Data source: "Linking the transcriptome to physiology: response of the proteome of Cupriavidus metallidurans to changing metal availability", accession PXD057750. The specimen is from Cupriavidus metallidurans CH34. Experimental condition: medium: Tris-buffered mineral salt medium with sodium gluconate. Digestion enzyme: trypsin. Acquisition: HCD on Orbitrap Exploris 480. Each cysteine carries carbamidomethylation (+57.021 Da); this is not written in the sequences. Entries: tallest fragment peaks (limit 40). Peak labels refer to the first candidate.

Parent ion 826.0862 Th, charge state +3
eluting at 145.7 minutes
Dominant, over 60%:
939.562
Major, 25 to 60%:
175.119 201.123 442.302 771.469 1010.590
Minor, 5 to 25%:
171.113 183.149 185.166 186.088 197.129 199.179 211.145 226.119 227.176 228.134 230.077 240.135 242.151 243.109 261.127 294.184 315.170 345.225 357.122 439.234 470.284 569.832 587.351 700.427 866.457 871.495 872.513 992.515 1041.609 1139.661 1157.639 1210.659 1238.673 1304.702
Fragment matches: 939.562 -> y9, 771.469 -> y7, 1010.590 -> y10, 175.119 -> y1, 240.135 -> int(APA), 1139.661 -> y11, 294.184 -> y5++, 700.427 -> y6, 242.151 -> b3, 587.351 -> y5, 470.284 -> y9++, 345.225 -> y3
Call: AGLMSQVESAEAYEAPAALIEGLR, 90%
PTMs: none
Precursor error: +2.1 ppm
Explained intensity: 40%
Bonds covered: 9 of 23
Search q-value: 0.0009
Precursor neutral mass: 2475.237 Da
Order not fixed by the main ion series: A1-L3, M4-Y13, P16-A17, I20-E21, G22-L23